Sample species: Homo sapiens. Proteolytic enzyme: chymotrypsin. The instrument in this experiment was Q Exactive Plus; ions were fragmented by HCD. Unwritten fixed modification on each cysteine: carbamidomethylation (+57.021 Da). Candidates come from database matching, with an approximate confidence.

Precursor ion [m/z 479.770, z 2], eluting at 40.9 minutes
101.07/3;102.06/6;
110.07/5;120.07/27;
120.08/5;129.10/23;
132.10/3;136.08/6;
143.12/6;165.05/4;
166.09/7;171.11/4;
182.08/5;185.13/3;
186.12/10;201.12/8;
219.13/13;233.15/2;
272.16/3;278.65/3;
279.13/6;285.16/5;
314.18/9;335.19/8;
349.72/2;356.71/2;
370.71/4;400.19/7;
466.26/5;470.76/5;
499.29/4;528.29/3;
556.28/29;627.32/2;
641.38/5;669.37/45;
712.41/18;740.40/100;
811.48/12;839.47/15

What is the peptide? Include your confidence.
RQDGVLAVT
ID confidence: confident, 99%
Close rivals: none found

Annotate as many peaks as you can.
740.40: b7, 669.37: b6, 556.28: b5, 120.07: y1, 712.41: a7, 839.47: b8, 219.13: y2, 811.48: a8, 201.12: y2-H2O, 335.19: b6 2+, 400.19: b3, 143.12: internal-AV-CO, 102.06: y1-H2O, 470.76: parent-H2O 2+, 641.38: a6, 370.71: b7 2+, 171.11: internal-AV, 272.16: y3-H2O, 185.13: internal-LA, 101.07: immonium Q, 278.65: b5 2+, 528.29: a5